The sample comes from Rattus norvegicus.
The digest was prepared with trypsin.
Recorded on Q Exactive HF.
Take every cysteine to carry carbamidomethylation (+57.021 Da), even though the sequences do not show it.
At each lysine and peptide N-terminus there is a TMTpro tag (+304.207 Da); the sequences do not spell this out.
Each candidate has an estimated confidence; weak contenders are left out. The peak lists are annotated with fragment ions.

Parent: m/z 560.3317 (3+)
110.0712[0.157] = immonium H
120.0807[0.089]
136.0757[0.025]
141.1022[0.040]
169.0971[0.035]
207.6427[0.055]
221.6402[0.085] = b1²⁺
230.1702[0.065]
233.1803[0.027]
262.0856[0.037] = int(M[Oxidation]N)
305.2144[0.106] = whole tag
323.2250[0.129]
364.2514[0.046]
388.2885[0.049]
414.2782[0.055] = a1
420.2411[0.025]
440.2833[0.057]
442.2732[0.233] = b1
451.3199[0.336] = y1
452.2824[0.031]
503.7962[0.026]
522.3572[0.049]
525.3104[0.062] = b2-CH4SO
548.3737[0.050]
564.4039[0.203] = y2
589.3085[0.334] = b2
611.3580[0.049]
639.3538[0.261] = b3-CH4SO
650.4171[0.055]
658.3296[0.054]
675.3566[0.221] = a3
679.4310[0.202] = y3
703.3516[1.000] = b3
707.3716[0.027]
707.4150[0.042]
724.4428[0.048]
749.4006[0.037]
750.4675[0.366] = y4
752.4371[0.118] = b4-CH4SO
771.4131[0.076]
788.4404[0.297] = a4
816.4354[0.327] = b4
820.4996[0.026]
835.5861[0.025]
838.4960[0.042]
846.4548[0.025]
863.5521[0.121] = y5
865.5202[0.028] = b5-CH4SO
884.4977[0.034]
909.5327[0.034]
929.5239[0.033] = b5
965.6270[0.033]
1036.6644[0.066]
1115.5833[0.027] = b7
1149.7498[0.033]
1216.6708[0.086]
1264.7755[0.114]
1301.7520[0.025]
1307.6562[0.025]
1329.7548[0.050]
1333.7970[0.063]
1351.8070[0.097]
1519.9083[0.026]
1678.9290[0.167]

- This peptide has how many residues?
  Its length is 9 residues.

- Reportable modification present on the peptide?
  Yes, as follows: oxidation on M2.

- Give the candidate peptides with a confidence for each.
  HM[Oxidation]NLLADLK
Match probability: 99%
Competing matches: nothing close